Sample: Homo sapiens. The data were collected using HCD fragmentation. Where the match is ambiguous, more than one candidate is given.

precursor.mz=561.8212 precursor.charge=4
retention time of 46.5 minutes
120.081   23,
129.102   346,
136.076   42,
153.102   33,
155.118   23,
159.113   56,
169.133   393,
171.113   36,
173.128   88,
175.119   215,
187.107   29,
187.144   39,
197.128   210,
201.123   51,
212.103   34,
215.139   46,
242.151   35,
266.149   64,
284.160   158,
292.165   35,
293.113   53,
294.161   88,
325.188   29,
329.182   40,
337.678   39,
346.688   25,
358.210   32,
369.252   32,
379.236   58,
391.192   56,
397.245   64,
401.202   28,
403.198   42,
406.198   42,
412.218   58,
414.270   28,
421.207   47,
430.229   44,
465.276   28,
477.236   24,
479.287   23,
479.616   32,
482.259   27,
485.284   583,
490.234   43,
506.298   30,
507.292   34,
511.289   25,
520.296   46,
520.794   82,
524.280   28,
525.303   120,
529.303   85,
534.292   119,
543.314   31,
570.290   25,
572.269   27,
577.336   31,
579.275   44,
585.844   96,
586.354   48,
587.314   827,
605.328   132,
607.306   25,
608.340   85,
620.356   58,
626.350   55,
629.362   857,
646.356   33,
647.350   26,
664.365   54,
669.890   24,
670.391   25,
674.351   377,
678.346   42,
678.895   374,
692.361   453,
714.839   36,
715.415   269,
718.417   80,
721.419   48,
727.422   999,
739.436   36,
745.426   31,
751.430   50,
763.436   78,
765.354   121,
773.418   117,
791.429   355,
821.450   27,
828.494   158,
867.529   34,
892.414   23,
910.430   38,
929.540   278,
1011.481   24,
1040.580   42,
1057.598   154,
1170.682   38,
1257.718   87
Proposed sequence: KYEIASVPVSLQTLKPVTDR
Estimated probability: 0.99
Also possible: none in contention
PTMs: none | Formula: C101H170N26O31 | Bond coverage: 16 of 19 | Taxon: Homo sapiens | Measured neutral mass: 2243.256 Da
Annotation: 136.076 imm(Y) | 159.113 int. SV-CO | 169.133 int. VP-CO | 173.128 int. SL-CO | 175.119 y1 | 187.107 int. SV | 187.144 int. TL-CO | 197.128 int. VP | 201.123 int. SL | 215.139 int. TL | 242.151 int. LQ | 266.149 int. SVP-H2O | 284.160 int. SVP | 292.165 b2 | 293.113 int. YE | 294.161 y5 2+ | 329.182 int. SLQ | 337.678 b6-H2O 2+ | 346.688 b6 2+ | 358.210 y6 2+ | 391.192 y3 | 397.245 int. PVSL | 401.202 int. EIAS | 403.198 b3-H2O | 406.198 int. YEI | 421.207 b3 | 430.229 int. SLQT | 465.276 y8 2+ | 477.236 int. YEIA | 485.284 y13 3+ | 506.298 a4 | 520.296 y9-H2O 2+ | 520.794 y9-NH3 2+ | 525.303 int. PVSLQ | 529.303 y9 2+ | 534.292 b4 | 570.290 y5-NH3 | 577.336 y10-NH3 2+ | 585.844 y10 2+ | 587.314 y5 | 605.328 b5 | 620.356 y11-H2O 2+ | 626.350 int. PVSLQT | 629.362 y11 2+ | 664.365 a6 | 669.890 y12-H2O 2+ | 670.391 y12-H2O 2+ isotope | 674.351 b6-H2O | 678.895 y12 2+ | 692.361 b6 | 715.415 y6 | 718.417 y13-H2O 2+ | 727.422 y13 2+ | 763.436 a7 | 773.418 b7-H2O | 791.429 b7 | 828.494 y7 | 929.540 y8 | 1040.580 y9-NH3 | 1057.598 y9 | 1170.682 y10 | 1257.718 y11